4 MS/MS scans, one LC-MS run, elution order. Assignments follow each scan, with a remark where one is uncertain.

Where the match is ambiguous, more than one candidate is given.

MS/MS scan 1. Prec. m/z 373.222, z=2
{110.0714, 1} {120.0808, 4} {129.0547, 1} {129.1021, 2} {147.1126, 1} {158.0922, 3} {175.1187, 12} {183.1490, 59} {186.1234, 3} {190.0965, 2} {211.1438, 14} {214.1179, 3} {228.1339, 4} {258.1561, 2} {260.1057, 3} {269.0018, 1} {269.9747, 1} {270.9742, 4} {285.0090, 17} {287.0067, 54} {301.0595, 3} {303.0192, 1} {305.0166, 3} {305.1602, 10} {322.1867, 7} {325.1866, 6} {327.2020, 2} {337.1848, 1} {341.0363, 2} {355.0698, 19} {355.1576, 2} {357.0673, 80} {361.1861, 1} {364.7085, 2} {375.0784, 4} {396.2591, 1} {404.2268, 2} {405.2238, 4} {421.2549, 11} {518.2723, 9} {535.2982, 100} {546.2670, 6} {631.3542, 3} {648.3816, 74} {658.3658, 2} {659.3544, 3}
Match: PLNVFR - very strong
Matched intensity: 60%
Bonds covered: 5 of 5
Observed mass: 744.429 Da
Order not fixed by the main ion series: none
Assigned peaks:
{110.0714, 1} [none] {120.0808, 4} [F immonium] {129.0547, 1} [none] {129.1021, 2} [none] {147.1126, 1} [none] {158.0922, 3} [y1-NH3] {175.1187, 12} [y1] {183.1490, 59} [a2] {186.1234, 3} [NV-CO internal] {190.0965, 2} [none] {211.1438, 14} [b2] {214.1179, 3} [NV internal] {228.1339, 4} [LN internal] {258.1561, 2} [none] {260.1057, 3} [none] {269.0018, 1} [none] {269.9747, 1} [none] {270.9742, 4} [none] {285.0090, 17} [none] {287.0067, 54} [none] {301.0595, 3} [none] {303.0192, 1} [none] {305.0166, 3} [none] {305.1602, 10} [y2-NH3] {322.1867, 7} [y2] {325.1866, 6} [b3] {327.2020, 2} [LNV internal] {337.1848, 1} [none] {341.0363, 2} [none] {355.0698, 19} [none] {355.1576, 2} [none] {357.0673, 80} [none] {361.1861, 1} [NVF internal] {364.7085, 2} [parent-NH3++] {375.0784, 4} [none] {396.2591, 1} [none] {404.2268, 2} [y3-NH3] {405.2238, 4} [none] {421.2549, 11} [y3] {518.2723, 9} [y4-NH3] {535.2982, 100} [y4] {546.2670, 6} [none] {631.3542, 3} [y5-NH3] {648.3816, 74} [y5] {658.3658, 2} [none] {659.3544, 3} [none]

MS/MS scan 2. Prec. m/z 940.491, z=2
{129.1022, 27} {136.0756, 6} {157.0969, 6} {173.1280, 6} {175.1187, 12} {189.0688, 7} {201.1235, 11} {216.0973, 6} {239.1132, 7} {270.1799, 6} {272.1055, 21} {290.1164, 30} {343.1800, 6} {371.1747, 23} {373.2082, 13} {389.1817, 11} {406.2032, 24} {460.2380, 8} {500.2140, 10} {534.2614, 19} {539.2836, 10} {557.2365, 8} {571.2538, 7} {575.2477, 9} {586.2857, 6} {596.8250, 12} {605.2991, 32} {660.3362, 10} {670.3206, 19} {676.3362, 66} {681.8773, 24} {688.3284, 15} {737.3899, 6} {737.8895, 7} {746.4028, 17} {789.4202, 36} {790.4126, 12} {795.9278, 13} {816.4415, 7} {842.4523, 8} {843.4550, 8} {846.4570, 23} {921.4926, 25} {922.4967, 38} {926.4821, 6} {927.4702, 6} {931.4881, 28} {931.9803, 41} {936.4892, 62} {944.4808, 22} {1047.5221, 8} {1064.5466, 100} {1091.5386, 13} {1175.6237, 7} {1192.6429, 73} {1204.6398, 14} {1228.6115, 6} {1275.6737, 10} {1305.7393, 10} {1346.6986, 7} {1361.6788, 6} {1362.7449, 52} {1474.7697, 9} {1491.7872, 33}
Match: GMTVEGLKQFIAAQGSSR - very strong
Matched intensity: 79%
Bonds covered: 14 of 17
Observed mass: 1878.967 Da
Order not fixed by the main ion series: G1-M2, G15-S17
Assigned peaks:
{129.1022, 27} [none] {136.0756, 6} [none] {157.0969, 6} [none] {173.1280, 6} [TV-CO internal] {175.1187, 12} [y1] {189.0688, 7} [b2] {201.1235, 11} [TV internal] {216.0973, 6} [none] {239.1132, 7} [none] {270.1799, 6} [none] {272.1055, 21} [b3-H2O] {290.1164, 30} [b3] {343.1800, 6} [none] {371.1747, 23} [b4-H2O] {373.2082, 13} [none] {389.1817, 11} [b4] {406.2032, 24} [y4] {460.2380, 8} [y9-NH3++] {500.2140, 10} [b5-H2O] {534.2614, 19} [y5] {539.2836, 10} [none] {557.2365, 8} [b6-H2O] {571.2538, 7} [none] {575.2477, 9} [b6] {586.2857, 6} [none] {596.8250, 12} [y11++] {605.2991, 32} [y6] {660.3362, 10} [a7] {670.3206, 19} [b7-H2O] {676.3362, 66} [y7] {681.8773, 24} [y13++] {688.3284, 15} [b7] {737.3899, 6} [y14-H2O++] {737.8895, 7} [b14++] {746.4028, 17} [y14++] {789.4202, 36} [y8] {790.4126, 12} [none] {795.9278, 13} [y15++] {816.4415, 7} [none] {842.4523, 8} [none] {843.4550, 8} [none] {846.4570, 23} [y16++] {921.4926, 25} [none] {922.4967, 38} [none] {926.4821, 6} [b9-H2O] {927.4702, 6} [none] {931.4881, 28} [parent-H2O++] {931.9803, 41} [parent-NH3++] {936.4892, 62} [y9] {944.4808, 22} [b9] {1047.5221, 8} [y10-NH3] {1064.5466, 100} [y10] {1091.5386, 13} [none] {1175.6237, 7} [y11-NH3] {1192.6429, 73} [y11] {1204.6398, 14} [b11] {1228.6115, 6} [none] {1275.6737, 10} [b12] {1305.7393, 10} [none] {1346.6986, 7} [none] {1361.6788, 6} [none] {1362.7449, 52} [y13] {1474.7697, 9} [b14] {1491.7872, 33} [y14]

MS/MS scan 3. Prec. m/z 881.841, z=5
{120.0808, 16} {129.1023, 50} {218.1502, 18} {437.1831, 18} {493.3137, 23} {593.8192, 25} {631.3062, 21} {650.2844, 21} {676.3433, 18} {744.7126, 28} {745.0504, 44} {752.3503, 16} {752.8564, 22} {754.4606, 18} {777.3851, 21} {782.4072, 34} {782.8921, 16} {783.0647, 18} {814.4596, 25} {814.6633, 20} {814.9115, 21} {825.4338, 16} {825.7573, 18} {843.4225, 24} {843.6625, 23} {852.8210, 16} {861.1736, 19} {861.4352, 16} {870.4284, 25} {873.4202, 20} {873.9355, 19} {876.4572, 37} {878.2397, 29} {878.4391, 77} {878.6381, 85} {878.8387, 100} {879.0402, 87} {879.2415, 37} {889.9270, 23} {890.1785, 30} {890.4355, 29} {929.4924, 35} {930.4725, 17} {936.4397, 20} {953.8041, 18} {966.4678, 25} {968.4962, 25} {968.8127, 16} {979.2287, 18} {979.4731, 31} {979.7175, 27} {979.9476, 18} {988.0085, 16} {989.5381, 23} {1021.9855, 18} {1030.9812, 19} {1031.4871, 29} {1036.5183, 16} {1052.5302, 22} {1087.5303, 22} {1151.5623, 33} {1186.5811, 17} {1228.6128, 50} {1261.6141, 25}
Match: (+42.01)-LGGKLSSEDKETMEKAVEEKIEWLESHQDADIEDFKAK - strong
Matched intensity: 56%
Bonds covered: 12 of 37
Observed mass: 4404.169 Da
Order not fixed by the main ion series: L1-E11, T12-A16, V17-E19, L24-E25, S26-Q28, A30-D34, F35-K36, A37-K38
Assigned peaks:
{120.0808, 16} [F immonium] {129.1023, 50} [y1-H2O] {218.1502, 18} [y2] {437.1831, 18} [none] {493.3137, 23} [y4] {593.8192, 25} [none] {631.3062, 21} [y11-H2O++] {650.2844, 21} [none] {676.3433, 18} [none] {744.7126, 28} [b20+++] {745.0504, 44} [b20+++ 13C] {752.3503, 16} [y13++] {752.8564, 22} [y13++ 13C] {754.4606, 18} [none] {777.3851, 21} [none] {782.4072, 34} [b21+++] {782.8921, 16} [none] {783.0647, 18} [none] {814.4596, 25} [none] {814.6633, 20} [none] {814.9115, 21} [none] {825.4338, 16} [none] {825.7573, 18} [none] {843.4225, 24} [none] {843.6625, 23} [none] {852.8210, 16} [none] {861.1736, 19} [none] {861.4352, 16} [none] {870.4284, 25} [none] {873.4202, 20} [y15++] {873.9355, 19} [b16++] {876.4572, 37} [none] {878.2397, 29} [parent-H2O^5] {878.4391, 77} [parent-NH3^5] {878.6381, 85} [parent-NH3^5 13C] {878.8387, 100} [parent-NH3^5 13C2] {879.0402, 87} [parent-NH3^5 13C3] {879.2415, 37} [none] {889.9270, 23} [none] {890.1785, 30} [none] {890.4355, 29} [none] {929.4924, 35} [none] {930.4725, 17} [none] {936.4397, 20} [none] {953.8041, 18} [none] {966.4678, 25} [y16++] {968.4962, 25} [none] {968.8127, 16} [none] {979.2287, 18} [none] {979.4731, 31} [b18-NH3++] {979.7175, 27} [none] {979.9476, 18} [none] {988.0085, 16} [none] {989.5381, 23} [none] {1021.9855, 18} [y17-H2O++] {1030.9812, 19} [y17++] {1031.4871, 29} [y17++ 13C] {1036.5183, 16} [y9] {1052.5302, 22} [b19++] {1087.5303, 22} [y18++] {1151.5623, 33} [y10] {1186.5811, 17} [b11] {1228.6128, 50} [b22-H2O++] {1261.6141, 25} [y11-H2O]

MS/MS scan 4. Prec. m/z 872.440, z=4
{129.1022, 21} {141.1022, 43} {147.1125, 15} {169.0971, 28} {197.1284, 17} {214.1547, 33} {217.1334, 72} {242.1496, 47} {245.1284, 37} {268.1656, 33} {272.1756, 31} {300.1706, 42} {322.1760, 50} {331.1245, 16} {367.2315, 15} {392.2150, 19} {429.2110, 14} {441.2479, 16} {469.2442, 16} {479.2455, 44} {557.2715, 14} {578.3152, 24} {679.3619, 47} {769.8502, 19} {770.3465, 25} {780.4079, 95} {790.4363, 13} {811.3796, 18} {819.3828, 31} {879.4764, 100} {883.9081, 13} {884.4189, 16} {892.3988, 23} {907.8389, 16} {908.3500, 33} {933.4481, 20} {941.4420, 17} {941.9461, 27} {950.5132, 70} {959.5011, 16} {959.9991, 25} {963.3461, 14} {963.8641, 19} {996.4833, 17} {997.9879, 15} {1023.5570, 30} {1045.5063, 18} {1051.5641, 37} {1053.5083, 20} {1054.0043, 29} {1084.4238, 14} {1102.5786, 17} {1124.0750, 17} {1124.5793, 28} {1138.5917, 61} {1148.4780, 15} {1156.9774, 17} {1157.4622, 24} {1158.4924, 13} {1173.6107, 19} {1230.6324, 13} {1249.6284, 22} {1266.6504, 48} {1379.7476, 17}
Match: QIPFPSGTPLHAN(+0.98)SMVSENVIQSTAVTTVSSGTK - weak; QIPFPSGTPLHANSMVSEN(+0.98)VIQSTAVTTVSSGTK - very weak
Observed mass: 3485.731 Da
Assigned peaks for the leading candidate:
{129.1022, 21} [y1-H2O] {141.1022, 43} [none] {147.1125, 15} [y1] {169.0971, 28} [none] {197.1284, 17} [none] {214.1547, 33} [a2] {217.1334, 72} [PF-CO internal] {242.1496, 47} [b2] {245.1284, 37} [PF internal] {268.1656, 33} [none] {272.1756, 31} [none] {300.1706, 42} [none] {322.1760, 50} [b3-NH3] {331.1245, 16} [SEN internal] {367.2315, 15} [none] {392.2150, 19} [y4] {429.2110, 14} [PFPS internal] {441.2479, 16} [none] {469.2442, 16} [b4-NH3] {479.2455, 44} [y5] {557.2715, 14} [none] {578.3152, 24} [y6] {679.3619, 47} [y7] {769.8502, 19} [none] {770.3465, 25} [none] {780.4079, 95} [y8] {790.4363, 13} [none] {811.3796, 18} [none] {819.3828, 31} [none] {879.4764, 100} [y9] {883.9081, 13} [none] {884.4189, 16} [none] {892.3988, 23} [none] {907.8389, 16} [none] {908.3500, 33} [none] {933.4481, 20} [none] {941.4420, 17} [none] {941.9461, 27} [none] {950.5132, 70} [y10] {959.5011, 16} [none] {959.9991, 25} [none] {963.3461, 14} [none] {963.8641, 19} [none] {996.4833, 17} [none] {997.9879, 15} [none] {1023.5570, 30} [none] {1045.5063, 18} [b20-H2O++] {1051.5641, 37} [y11] {1053.5083, 20} [none] {1054.0043, 29} [none] {1084.4238, 14} [none] {1102.5786, 17} [none] {1124.0750, 17} [none] {1124.5793, 28} [none] {1138.5917, 61} [y12] {1148.4780, 15} [none] {1156.9774, 17} [none] {1157.4622, 24} [none] {1158.4924, 13} [none] {1173.6107, 19} [none] {1230.6324, 13} [none] {1249.6284, 22} [y13-NH3] {1266.6504, 48} [y13] {1379.7476, 17} [y14]

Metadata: The biological material was derived from Homo sapiens. Digestion: trypsin. Dissociation method: HCD.